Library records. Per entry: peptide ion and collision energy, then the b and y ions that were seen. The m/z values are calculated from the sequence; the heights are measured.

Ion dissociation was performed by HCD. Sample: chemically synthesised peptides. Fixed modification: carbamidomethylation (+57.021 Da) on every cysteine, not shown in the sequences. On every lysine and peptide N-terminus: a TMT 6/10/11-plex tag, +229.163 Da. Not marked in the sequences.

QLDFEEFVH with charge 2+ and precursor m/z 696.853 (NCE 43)
[156.077, 999] "y1"
[255.145, 100] "y2"
[358.229, 280] "b1"
[402.214, 10] "y3"
[471.313, 130] "b2"
[586.340, 739] "b3"
[733.408, 310] "b4"
[862.451, 559] "b5"
[991.493, 569] "b6"
[1138.562, 80] "b7"

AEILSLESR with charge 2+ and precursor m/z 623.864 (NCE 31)
[175.119, 170] "y1"
[262.151, 999] "y2"
[301.207, 120] "b1"
[391.194, 20] "y3"
[430.250, 220] "b2"
[504.278, 20] "y4"
[543.334, 170] "b3"
[591.310, 70] "y5"
[656.418, 260] "b4"
[704.394, 150] "y6"
[743.450, 280] "b5"
[817.478, 150] "y7"
[856.534, 180] "b6"
[946.520, 170] "y8"
[985.577, 669] "b7"
[1072.609, 100] "b8"

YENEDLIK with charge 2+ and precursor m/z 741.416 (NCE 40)
[376.276, 539] "y1"
[393.234, 300] "b1"
[489.360, 200] "y2"
[522.276, 270] "b2"
[602.444, 260] "y3"
[636.319, 150] "b3"
[717.471, 80] "y4"
[765.362, 130] "b4"
[846.513, 30] "y5"
[880.389, 999] "b5"
[960.556, 50] "y6"
[993.473, 200] "b6"
[1089.599, 50] "y7"
[1106.557, 80] "b7"

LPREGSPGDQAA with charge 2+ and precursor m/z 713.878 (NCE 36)
[161.092, 20] "y2"
[343.254, 120] "b1"
[435.256, 30] "b6++"
[512.293, 10] "b8++"
[558.252, 60] "y6"
[569.806, 999] "b9++"
[633.836, 270] "b10++"
[669.354, 100] "b11++"
[869.504, 30] "b6"
[1023.578, 10] "b8"
[1084.502, 140] "y11"
[1138.605, 70] "b9"
[1266.664, 10] "b10"

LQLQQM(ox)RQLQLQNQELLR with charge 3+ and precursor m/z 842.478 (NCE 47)
[175.119, 949] "y1"
[288.203, 150] "y2"
[343.254, 649] "b1"
[401.287, 240] "y3"
[471.313, 999] "b2"
[530.330, 60] "y4"
[584.397, 350] "b3"
[658.388, 60] "y5"
[712.456, 280] "b4"
[756.930, 20] "b10++"
[769.942, 20] "y12++"
[772.431, 80] "y6"
[840.514, 100] "b5"
[900.490, 70] "y7"
[1013.574, 80] "y8"
[1141.632, 50] "y9"
[1254.716, 50] "y10"
[1382.775, 30] "y11"

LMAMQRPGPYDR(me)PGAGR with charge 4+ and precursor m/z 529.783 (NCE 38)
[175.119, 100] "y1"
[229.130, 170] "y5++"
[232.140, 10] "y2"
[303.178, 30] "y3"
[314.188, 559] "y6++"
[334.842, 20] "y9+++"
[343.254, 140] "b1"
[360.199, 160] "y4"
[371.701, 20] "y7++"
[386.200, 110] "y11+++"
[438.234, 20] "y12+++"
[453.233, 30] "y8++"
[457.252, 539] "y5"
[474.295, 160] "b2"
[480.770, 290] "b6++"
[480.920, 20] "y13+++"
[501.759, 130] "y9++"
[524.600, 20] "y14+++"
[545.332, 430] "b3"
[548.279, 60] "y15+++"
[553.960, 90] "b12+++"
[557.807, 180] "b8++"
[578.797, 999] "y11++"
[591.959, 120] "y16+++"
[605.318, 40] "b14+++"
[606.333, 20] "b9++"
[627.369, 50] "y6"
[628.997, 20] "b15+++"
[648.004, 80] "b16+++"
[676.372, 190] "b4"
[687.865, 40] "b10++"
[745.378, 260] "b11++"
[804.431, 60] "b5"
[821.915, 20] "y15++"

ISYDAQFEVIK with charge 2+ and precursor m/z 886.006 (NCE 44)
[343.254, 619] "b1"
[376.276, 999] "y1"
[430.286, 420] "b2"
[489.360, 370] "y2"
[588.428, 190] "y3"
[593.350, 140] "b3"
[708.377, 979] "b4"
[717.471, 100] "y4"
[779.414, 230] "b5"
[864.539, 100] "y5"
[907.472, 340] "b6"
[992.598, 10] "y6"
[1054.541, 120] "b7"
[1063.635, 40] "y7"
[1183.583, 170] "b8"
[1282.652, 30] "b9"
[1395.736, 10] "b10"
[1428.757, 20] "y10"

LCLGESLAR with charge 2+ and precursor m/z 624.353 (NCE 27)
[175.119, 999] "y1"
[246.156, 70] "y2"
[343.254, 549] "b1"
[446.272, 889] "y4"
[503.285, 290] "b2"
[575.315, 50] "y5"
[616.369, 340] "b3"
[632.336, 300] "y6"
[673.390, 110] "b4"
[745.420, 170] "y7"
[802.433, 999] "b5"
[889.465, 549] "b6"
[905.451, 849] "y8"
[1002.549, 559] "b7"
[1073.586, 859] "b8"

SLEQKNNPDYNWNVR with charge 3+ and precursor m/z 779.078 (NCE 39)
[175.119, 749] "y1"
[274.187, 83] "y2"
[317.202, 416] "b1"
[388.230, 111] "y3"
[430.286, 222] "b2"
[522.826, 194] "b5++"
[559.329, 444] "b3"
[574.310, 166] "y4"
[579.848, 361] "b6++"
[636.869, 666] "b7++"
[685.396, 139] "b8++"
[687.387, 194] "b4"
[688.353, 139] "y5"
[742.909, 666] "b9++"
[824.441, 111] "b10++"
[824.923, 139] "y11++"
[851.416, 999] "y6"
[881.462, 305] "b11++"
[888.953, 83] "y12++"
[953.474, 55] "y13++"
[966.443, 55] "y7"
[1063.496, 444] "y8"
[1081.058, 139] "b14++"
[1177.538, 111] "y9"
[1291.581, 55] "y10"

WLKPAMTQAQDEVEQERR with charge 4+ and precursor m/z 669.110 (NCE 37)
[166.114, 795] "y2++"
[175.119, 999] "y1"
[294.664, 269] "y4++"
[331.220, 247] "y2"
[408.720, 344] "y6++"
[416.250, 333] "b1"
[443.799, 935] "b3++"
[460.263, 54] "y3"
[473.241, 924] "y7++"
[527.844, 494] "b5++"
[529.334, 311] "b2"
[588.321, 86] "y4"
[593.365, 644] "b6++"
[643.888, 505] "b7++"
[707.918, 612] "b8++"
[715.702, 140] "y16+++"
[717.364, 107] "y5"
[743.436, 440] "b9++"
[744.856, 129] "y12++"
[753.397, 247] "y17+++"
[807.466, 193] "b10++"
[816.432, 247] "y6"
[864.979, 548] "b11++"
[894.421, 666] "y15++"
[929.500, 290] "b12++"
[945.475, 107] "y7"
[1060.502, 97] "y8"
[1172.106, 129] "b16++"